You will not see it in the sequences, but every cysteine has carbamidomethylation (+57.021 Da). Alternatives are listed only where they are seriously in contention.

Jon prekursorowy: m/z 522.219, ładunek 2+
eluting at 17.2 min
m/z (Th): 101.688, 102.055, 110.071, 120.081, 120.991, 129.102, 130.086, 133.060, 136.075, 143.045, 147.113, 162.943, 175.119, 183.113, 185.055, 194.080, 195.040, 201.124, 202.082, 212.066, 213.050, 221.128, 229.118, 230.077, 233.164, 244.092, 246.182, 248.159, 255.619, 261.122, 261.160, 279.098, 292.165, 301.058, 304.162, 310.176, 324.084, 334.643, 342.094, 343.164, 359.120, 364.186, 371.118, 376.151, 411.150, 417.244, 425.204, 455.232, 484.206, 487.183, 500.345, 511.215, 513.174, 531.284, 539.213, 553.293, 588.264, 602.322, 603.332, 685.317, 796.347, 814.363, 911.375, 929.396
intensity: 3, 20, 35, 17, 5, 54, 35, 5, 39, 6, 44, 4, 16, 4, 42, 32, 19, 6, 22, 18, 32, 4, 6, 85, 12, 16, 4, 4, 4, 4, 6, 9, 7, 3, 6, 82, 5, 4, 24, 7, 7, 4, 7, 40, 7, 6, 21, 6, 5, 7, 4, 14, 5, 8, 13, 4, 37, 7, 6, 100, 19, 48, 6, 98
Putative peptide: NN[+0.9840]EPYDYK
Reliability: weak
Runners-up: N[+0.9840]NEPYDYK (weak)
Too few site-determining ions to place the modification firmly.
Protein: Kynurenine--oxoglutarate transaminase 3 (KYAT3, Q6YP21) | Residues: 389-396 | Taxon: Homo sapiens | Measured neutral mass: 1042.423 Da
Peak labels (first sequence): immonium E at 102.055, y(1)-H2O at 129.102, y(1)-NH3 at 130.086, immonium Y at 136.075, y(1) at 147.113, a(2) at 202.082, b(2)-H2O at 212.066, b(2)-NH3 at 213.050, b(2) at 230.077, int. PY at 261.122, int. YD at 279.098, y(2)-H2O at 292.165, y(2) at 310.176, b(3)-NH3 at 342.094, y(5)^2 at 343.164, b(3) at 359.120, int. PYD at 376.151, y(3) at 425.204, int. PYDY at 539.213, y(4) at 588.264, y(5) at 685.317, y(6)-H2O at 796.347, y(6) at 814.363, y(7)-H2O at 911.375, y(7) at 929.396

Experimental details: The biological source of the sample is Homo sapiens. Recorded for this sample: method: Q Exactive, LC-MS/MS. The proteins had been digested by trypsin. Ion dissociation was performed by HCD.